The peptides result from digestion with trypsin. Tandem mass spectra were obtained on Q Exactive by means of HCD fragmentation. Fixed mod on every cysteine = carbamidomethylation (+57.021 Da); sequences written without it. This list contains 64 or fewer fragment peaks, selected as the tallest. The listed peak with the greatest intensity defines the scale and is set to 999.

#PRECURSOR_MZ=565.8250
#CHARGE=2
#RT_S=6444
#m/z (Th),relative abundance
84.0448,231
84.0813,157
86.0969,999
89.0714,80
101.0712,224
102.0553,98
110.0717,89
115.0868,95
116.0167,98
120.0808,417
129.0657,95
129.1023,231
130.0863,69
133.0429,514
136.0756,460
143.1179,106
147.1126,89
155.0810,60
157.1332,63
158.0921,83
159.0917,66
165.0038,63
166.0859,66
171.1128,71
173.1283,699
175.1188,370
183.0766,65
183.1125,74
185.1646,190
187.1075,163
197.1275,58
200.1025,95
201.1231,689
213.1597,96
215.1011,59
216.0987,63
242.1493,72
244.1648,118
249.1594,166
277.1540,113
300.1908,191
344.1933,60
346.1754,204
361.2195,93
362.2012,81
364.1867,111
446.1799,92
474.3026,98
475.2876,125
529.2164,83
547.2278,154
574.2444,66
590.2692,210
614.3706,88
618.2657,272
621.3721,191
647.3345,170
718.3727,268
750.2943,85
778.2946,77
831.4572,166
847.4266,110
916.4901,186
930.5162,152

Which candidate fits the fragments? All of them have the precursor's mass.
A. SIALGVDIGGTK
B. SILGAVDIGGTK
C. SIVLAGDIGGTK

Chosen: C (SIVLAGDIGGTK). Number of matched b and y ions: 5 for A, 5 for B and 9 for C.

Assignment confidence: secure
What each peak is: 84.0813 = imm(K-NH3), 86.0969 = imm(L/I), 129.1023 = y1-H2O, 130.0863 = y1-NH3, 147.1126 = y1, 173.1283 = a2, 183.1125 = b2-H2O, 201.1231 = b2, 216.0987 = int. GGT, 242.1493 = int. LAG, 300.1908 = b3, 344.1933 = y4-H2O, 362.2012 = y4, 475.2876 = y5, 647.3345 = y7, 718.3727 = y8, 831.4572 = y9, 930.5162 = y10